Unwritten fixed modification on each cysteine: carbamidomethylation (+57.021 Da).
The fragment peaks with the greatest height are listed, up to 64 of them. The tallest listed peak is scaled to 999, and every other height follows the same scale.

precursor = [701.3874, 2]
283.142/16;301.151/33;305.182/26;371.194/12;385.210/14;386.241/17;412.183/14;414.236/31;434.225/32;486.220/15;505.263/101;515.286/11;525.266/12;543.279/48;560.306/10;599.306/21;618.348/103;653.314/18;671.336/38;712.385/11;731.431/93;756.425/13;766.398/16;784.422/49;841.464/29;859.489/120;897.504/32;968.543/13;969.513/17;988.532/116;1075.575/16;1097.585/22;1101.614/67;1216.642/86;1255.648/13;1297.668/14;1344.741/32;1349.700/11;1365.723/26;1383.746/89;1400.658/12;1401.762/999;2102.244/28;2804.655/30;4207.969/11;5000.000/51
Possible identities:
#1 GKDLEQIIAEGTK [50%]
#2 GKDIEQIIAEGTK [50%]
Leucine and isoleucine cannot be told apart here.
Measured neutral mass: 1400.760 Da
Assignments (best match): 305.182 y3; 434.225 y4; 505.263 y5; 618.348 y6; 731.431 y7; 859.489 y8; 988.532 y9; 1101.614 y10; 1216.642 y11; 1344.741 y12; 301.151 b3; 414.236 b4; 543.279 b5; 671.336 b6; 784.422 b7; 897.504 b8; 968.543 b9; 1097.585 b10; 1255.648 b12; 283.142 b3-18; 525.266 b5-18; 386.241 a4; 515.286 a5; 756.425 a7; 1401.762 p; 371.194 int LEQ; 486.220 int DLEQ

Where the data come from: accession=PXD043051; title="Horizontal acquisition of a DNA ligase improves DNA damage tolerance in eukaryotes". The sample derives from Adineta vaga. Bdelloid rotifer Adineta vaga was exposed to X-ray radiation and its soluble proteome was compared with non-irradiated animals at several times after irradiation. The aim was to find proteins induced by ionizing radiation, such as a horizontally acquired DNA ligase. Recorded for this sample: material: whole animal soluble protein extract. Proteins were subjected to digestion with trypsin. The experiment used timsTOF Pro as its mass spectrometer.